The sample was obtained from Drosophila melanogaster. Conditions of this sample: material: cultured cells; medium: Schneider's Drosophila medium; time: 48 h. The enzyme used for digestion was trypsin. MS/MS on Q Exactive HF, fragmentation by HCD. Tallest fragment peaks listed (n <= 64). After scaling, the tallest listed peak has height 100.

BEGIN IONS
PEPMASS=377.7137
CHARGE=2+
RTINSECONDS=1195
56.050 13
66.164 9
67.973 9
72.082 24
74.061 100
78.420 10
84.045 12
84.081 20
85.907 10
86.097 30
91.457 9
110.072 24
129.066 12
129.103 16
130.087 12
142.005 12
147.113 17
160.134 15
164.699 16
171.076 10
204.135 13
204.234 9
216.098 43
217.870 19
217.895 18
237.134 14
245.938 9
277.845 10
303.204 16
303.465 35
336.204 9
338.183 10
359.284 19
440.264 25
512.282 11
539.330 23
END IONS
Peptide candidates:
- TNVHVGK - high, 99%
PTMs: none | Formula: C32H55N11O10 | Error: -0.6 ppm | Explained intensity: 54% | Cleavages seen: 5 of 6 | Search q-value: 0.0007 | Measured neutral mass: 753.413 Da
Fragment ions:
74.061: a1
216.098: b2
440.264: y4
72.082: Imm-V
110.072: Imm-H
539.330: y5
84.081: Imm-K-NH3
147.113: y1
303.204: y3
129.103: y1-H2O
237.134: int. VH
204.135: y2
130.087: y1-NH3
336.204: int. VHV